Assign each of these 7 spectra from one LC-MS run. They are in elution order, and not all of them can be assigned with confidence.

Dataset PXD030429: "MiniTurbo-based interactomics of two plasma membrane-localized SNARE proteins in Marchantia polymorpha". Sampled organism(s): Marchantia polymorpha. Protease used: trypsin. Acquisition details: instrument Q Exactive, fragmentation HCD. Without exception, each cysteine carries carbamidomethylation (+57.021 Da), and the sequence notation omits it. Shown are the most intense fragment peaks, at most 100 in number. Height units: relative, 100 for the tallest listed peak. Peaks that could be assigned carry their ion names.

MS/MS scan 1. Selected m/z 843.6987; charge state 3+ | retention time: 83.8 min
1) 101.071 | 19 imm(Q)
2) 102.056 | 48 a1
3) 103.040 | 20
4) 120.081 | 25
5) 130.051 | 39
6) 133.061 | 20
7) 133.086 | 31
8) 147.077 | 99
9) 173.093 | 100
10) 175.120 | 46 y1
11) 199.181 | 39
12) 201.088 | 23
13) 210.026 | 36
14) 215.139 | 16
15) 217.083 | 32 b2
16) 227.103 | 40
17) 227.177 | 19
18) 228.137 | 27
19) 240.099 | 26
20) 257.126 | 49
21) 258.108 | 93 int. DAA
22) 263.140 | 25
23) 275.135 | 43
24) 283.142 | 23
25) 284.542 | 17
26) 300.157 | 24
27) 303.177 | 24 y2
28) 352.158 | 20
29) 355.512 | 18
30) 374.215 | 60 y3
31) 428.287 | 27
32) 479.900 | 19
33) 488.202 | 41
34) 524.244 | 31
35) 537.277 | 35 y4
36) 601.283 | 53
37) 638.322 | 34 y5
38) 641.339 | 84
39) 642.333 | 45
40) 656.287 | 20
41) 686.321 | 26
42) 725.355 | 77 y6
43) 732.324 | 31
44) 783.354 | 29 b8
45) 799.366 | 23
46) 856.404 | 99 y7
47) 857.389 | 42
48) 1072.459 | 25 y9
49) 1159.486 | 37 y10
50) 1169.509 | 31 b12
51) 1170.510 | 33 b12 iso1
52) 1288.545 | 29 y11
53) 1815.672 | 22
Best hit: ESPEPTAAAEDAAESSEMSTYAQR picked at isotope +1 (confidence 99%)
Share of listed intensity explained: 38%

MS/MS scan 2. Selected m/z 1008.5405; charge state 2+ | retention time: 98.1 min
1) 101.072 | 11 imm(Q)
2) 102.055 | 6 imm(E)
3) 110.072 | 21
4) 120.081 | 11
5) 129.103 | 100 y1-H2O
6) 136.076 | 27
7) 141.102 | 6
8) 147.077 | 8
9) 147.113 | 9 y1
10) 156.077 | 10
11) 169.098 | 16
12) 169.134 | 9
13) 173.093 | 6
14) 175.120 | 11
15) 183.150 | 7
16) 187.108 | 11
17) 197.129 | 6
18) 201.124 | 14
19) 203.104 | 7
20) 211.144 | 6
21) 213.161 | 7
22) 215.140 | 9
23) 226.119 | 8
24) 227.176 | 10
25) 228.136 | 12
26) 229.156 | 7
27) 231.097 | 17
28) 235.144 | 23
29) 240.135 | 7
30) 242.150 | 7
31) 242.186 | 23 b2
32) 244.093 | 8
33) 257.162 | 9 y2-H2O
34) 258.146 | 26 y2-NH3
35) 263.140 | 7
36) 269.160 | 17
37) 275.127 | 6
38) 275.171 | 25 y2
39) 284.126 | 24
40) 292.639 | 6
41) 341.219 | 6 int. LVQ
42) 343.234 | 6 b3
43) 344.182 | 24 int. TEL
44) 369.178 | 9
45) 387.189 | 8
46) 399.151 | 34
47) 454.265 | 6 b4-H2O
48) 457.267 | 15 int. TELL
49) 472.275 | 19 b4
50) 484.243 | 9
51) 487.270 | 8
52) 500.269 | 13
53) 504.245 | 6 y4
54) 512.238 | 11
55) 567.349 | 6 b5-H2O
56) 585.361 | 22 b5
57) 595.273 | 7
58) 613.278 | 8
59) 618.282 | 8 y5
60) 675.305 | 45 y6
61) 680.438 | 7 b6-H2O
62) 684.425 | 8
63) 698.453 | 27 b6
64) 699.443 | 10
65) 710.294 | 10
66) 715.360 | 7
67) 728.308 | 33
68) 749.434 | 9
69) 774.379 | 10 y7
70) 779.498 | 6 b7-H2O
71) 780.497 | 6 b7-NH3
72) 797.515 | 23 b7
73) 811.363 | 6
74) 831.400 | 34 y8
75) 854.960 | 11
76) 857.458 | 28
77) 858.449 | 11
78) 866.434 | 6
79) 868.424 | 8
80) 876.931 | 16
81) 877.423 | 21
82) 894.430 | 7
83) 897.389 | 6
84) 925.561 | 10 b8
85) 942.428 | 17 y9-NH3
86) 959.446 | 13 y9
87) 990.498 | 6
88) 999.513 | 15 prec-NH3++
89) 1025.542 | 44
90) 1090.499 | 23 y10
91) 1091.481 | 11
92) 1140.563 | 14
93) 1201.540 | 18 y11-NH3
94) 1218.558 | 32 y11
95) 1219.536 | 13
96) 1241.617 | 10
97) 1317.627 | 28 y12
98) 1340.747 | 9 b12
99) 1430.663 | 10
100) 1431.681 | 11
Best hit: IKTELLVQMQGVGNNDQK picked at isotope +1 (confidence 99%)
Share of listed intensity explained: 46%

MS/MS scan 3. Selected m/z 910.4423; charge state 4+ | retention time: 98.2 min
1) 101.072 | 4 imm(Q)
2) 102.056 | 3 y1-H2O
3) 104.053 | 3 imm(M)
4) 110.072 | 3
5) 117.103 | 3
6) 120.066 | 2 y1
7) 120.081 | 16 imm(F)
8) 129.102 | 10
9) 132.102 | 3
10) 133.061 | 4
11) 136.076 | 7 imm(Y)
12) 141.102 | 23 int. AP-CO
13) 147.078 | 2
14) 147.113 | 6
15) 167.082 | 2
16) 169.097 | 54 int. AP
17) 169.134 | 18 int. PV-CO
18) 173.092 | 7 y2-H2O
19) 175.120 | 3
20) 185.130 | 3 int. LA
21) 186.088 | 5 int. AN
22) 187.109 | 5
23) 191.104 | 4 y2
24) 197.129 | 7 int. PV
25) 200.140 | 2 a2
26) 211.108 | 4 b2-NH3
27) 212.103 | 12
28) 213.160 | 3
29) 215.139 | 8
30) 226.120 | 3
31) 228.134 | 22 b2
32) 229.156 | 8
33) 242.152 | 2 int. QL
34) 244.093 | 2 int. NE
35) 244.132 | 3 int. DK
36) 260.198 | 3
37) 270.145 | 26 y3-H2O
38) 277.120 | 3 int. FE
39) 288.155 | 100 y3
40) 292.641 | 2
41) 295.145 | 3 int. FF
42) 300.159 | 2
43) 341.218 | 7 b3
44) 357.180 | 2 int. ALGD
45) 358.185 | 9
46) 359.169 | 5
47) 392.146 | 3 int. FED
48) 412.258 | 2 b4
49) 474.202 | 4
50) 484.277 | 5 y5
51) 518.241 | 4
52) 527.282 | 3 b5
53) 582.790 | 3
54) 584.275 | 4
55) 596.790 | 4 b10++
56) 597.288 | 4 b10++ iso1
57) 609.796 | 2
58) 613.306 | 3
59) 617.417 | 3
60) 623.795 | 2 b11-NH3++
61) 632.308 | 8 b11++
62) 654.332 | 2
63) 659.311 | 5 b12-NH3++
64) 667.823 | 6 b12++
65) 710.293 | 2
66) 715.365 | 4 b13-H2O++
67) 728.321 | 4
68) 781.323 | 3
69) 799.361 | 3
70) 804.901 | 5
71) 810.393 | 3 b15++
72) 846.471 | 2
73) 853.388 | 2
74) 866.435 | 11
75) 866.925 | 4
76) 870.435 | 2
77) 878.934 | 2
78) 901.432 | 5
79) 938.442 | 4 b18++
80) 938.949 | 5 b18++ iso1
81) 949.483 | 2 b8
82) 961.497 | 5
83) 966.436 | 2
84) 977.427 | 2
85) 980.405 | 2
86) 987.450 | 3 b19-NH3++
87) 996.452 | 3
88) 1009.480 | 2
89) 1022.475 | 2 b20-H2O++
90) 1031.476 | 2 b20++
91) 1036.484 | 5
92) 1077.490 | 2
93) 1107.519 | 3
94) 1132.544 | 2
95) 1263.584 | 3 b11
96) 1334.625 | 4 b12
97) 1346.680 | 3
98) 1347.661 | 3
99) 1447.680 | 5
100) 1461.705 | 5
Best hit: VQLADKYMNEAALGDANADAIAQGNFFEDAPVPAT picked at isotope +1 (confidence 80%); else VQLADKYMNEAALGDANADAIAQGN[+0.9840]FFEDAPVPAT (confidence 5%)

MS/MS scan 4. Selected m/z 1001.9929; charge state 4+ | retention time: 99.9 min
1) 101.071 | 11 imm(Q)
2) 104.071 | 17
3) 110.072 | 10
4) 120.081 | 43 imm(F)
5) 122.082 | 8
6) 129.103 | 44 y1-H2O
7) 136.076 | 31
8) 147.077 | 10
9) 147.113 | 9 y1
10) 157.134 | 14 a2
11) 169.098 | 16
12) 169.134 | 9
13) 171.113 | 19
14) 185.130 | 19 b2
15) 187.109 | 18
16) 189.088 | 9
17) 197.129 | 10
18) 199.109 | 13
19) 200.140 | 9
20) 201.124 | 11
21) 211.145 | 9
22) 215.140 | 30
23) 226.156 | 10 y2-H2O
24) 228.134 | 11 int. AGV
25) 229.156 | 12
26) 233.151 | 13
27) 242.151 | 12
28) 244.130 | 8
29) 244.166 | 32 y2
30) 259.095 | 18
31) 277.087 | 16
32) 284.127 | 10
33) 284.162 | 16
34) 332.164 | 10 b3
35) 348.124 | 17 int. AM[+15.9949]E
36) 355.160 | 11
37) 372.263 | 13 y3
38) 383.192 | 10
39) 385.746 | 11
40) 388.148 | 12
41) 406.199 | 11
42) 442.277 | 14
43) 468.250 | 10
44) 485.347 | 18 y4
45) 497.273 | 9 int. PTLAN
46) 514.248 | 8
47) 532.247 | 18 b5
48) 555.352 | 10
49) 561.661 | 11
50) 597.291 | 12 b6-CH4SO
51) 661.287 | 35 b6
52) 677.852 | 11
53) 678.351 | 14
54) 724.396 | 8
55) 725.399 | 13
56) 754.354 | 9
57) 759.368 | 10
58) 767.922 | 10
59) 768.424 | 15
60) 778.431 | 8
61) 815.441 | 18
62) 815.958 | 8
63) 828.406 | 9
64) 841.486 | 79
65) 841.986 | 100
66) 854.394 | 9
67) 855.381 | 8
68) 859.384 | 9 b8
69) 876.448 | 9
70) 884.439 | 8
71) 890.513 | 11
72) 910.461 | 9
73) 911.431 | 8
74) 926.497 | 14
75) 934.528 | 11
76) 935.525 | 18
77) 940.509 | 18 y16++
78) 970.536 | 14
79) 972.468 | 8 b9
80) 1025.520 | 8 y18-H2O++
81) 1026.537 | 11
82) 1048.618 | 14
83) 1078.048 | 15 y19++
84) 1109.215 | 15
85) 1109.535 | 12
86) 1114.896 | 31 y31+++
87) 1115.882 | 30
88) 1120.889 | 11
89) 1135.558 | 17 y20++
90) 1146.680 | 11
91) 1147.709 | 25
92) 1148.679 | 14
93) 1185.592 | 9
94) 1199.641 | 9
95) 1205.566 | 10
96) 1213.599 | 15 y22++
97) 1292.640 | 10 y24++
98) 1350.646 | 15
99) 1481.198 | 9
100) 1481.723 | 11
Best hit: LAM[+15.9949]EAEPTLANFDSAGVDSGMPKDVENNIQLEDLKPK picked at isotope +2 (confidence 85%)
Share of listed intensity explained: 30%

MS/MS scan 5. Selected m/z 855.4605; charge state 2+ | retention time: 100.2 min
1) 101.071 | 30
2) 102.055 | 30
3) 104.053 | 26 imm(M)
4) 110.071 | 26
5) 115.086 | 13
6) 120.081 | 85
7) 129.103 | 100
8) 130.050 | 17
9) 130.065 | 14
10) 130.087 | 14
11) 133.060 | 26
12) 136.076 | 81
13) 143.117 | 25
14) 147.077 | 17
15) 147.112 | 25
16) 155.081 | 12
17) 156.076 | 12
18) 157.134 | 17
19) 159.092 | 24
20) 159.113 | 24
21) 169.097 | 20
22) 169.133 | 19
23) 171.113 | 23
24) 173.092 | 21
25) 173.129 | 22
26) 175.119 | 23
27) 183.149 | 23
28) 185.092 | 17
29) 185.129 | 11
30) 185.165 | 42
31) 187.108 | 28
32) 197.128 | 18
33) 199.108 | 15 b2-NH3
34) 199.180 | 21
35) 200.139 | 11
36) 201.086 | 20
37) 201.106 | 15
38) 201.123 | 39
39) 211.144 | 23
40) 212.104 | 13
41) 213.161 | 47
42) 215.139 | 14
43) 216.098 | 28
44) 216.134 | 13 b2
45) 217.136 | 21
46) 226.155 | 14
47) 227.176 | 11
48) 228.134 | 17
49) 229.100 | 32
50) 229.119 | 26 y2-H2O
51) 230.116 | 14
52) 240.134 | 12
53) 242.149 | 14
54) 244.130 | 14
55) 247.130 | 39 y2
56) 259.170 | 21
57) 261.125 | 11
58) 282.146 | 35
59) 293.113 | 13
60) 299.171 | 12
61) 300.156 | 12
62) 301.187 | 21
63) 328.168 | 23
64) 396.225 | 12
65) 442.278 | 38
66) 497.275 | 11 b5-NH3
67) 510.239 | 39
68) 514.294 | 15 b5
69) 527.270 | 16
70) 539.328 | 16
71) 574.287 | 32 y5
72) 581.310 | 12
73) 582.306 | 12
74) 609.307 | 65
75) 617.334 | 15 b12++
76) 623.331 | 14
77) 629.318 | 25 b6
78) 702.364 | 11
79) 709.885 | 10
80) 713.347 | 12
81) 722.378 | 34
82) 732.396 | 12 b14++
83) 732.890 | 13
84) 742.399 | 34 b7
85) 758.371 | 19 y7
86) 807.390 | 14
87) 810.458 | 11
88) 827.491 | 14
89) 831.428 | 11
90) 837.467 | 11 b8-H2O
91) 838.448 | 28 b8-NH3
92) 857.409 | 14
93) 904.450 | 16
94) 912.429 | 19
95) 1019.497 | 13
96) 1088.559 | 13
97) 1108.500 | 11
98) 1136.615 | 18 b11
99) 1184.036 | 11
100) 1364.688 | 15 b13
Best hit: SKNALDLLPPSPMVLD (confidence 75%)

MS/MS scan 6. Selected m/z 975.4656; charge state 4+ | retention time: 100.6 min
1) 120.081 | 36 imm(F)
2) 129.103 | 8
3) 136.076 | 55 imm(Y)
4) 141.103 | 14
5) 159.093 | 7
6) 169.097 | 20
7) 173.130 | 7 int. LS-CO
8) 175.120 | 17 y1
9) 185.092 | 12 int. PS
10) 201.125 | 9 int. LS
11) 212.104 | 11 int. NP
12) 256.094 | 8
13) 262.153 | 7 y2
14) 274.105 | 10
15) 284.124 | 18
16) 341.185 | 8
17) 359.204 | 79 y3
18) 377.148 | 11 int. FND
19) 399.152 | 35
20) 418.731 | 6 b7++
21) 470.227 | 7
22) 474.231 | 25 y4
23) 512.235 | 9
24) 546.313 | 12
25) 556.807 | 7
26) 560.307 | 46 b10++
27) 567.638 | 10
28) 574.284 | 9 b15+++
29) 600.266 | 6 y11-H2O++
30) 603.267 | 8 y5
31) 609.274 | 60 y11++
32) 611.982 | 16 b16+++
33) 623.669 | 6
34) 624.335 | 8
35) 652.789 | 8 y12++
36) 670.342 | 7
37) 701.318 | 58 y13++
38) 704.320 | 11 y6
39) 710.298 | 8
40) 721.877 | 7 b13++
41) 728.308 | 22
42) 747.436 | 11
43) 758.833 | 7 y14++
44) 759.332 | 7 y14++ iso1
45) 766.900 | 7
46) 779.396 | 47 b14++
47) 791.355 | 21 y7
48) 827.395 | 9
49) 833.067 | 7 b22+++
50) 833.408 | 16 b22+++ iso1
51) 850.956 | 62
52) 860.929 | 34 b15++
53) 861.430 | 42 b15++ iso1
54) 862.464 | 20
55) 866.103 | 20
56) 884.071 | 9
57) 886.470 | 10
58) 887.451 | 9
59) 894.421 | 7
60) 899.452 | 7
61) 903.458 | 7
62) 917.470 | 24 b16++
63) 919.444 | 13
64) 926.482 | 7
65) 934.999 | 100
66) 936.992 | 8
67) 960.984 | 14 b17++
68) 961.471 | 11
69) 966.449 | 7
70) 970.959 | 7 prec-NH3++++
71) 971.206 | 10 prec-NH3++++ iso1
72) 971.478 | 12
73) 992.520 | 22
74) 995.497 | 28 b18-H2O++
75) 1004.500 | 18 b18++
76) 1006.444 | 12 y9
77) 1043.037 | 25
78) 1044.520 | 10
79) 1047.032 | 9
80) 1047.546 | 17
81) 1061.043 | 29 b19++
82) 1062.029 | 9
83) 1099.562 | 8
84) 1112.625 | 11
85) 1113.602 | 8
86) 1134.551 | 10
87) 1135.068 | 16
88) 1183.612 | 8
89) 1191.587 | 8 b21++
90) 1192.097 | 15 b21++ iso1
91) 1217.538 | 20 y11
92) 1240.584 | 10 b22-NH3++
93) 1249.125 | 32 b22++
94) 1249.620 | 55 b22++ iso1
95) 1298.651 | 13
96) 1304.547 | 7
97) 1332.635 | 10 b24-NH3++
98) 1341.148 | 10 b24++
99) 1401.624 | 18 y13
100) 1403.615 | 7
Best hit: RPTNNPRPSVPPEDYLSSLFNDPSPNSQSTEDPSR picked at isotope +1 (confidence 98%)
Share of listed intensity explained: 58%

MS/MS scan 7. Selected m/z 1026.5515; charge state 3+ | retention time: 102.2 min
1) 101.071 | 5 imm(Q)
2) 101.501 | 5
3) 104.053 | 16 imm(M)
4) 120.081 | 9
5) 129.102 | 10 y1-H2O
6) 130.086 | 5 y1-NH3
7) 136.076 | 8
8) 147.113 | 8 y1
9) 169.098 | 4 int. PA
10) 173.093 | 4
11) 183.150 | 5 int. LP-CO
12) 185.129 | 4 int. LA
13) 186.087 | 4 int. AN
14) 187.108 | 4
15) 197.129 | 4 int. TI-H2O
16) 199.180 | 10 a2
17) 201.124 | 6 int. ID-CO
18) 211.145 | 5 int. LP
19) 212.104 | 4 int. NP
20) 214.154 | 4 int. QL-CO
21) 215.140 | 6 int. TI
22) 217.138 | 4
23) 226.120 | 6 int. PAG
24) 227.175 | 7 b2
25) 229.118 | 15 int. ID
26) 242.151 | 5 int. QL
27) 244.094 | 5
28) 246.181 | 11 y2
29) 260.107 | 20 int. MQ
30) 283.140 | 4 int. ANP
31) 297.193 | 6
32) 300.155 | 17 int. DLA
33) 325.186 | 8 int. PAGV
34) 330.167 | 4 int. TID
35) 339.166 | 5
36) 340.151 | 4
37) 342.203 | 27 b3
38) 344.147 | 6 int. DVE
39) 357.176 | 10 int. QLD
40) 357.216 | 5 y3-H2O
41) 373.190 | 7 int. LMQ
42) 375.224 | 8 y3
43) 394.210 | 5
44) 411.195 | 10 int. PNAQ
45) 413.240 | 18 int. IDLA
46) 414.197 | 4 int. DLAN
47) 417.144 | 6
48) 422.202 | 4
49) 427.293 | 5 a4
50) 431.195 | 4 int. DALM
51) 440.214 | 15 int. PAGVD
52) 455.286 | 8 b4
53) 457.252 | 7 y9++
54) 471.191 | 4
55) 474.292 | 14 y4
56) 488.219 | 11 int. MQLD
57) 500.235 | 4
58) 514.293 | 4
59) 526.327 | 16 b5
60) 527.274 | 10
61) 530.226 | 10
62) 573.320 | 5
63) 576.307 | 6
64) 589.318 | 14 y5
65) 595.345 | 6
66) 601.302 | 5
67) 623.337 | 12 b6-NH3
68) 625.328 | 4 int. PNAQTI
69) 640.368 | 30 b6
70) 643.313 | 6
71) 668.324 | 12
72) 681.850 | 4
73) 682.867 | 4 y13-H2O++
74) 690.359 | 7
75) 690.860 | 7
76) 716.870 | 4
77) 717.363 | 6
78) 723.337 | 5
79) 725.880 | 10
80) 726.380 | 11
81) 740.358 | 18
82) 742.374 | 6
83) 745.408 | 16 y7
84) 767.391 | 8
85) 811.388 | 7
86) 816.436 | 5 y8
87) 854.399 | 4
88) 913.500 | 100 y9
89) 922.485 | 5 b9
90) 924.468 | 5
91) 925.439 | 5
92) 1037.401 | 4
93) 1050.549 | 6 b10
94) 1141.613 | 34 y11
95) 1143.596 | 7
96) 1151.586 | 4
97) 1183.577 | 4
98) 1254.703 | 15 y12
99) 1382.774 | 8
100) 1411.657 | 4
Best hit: LIDLANPNAQTIDALMQLDLPAGVDVEVK picked at isotope +1 (confidence 99%)
Share of listed intensity explained: 69%